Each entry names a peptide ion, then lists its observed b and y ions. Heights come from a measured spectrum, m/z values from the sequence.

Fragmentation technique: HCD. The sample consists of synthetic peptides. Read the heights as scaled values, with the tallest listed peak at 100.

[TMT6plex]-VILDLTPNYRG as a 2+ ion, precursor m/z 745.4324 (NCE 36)
329.239 81 b1
442.323 47 b2
555.407 20 b3
606.299 21 y5
670.434 82 b4
707.347 10 y6
707.916 17 b10++
783.518 26 b5
820.431 100 y7
884.565 38 b6
935.458 27 y8
1048.542 31 y9
1161.626 50 y10

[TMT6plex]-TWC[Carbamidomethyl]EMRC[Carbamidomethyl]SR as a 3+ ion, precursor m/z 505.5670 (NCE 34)
175.119 10 y1
262.151 4 y2
289.645 1 y4++
331.218 8 b1
355.165 100 y5++
419.687 2 y6++
422.182 12 y3
499.702 2 y7++
517.297 13 b2
547.260 5 b6++
592.742 7 y8++
627.275 4 b7++
670.791 10 b8++
677.328 11 b3
806.370 26 b4

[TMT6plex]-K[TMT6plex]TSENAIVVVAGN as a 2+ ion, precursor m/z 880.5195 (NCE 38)
133.061 4 y1
190.082 3 y2
261.119 3 y3
545.319 100 b6++
587.428 3 b1
601.861 94 b7++
651.395 64 b8++
700.929 12 b9++
904.550 2 b4
1018.593 4 b5
1089.630 8 b6
1202.714 6 b7
1301.783 4 b8

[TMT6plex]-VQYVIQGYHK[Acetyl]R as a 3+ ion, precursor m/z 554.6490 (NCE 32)
175.119 7 y1
241.645 10 y3++
323.177 5 y4++
329.239 6 b1
345.224 9 y2
351.688 11 y5++
415.717 7 y6++
457.297 45 b2
472.259 11 y7++
482.283 18 y3
521.793 1 y8++
620.361 100 b3
645.347 13 y4
659.361 1 b9++
702.368 73 y5
719.429 87 b4
830.427 51 y6
832.513 23 b5
943.511 23 y7
960.572 3 b6
1017.593 3 b7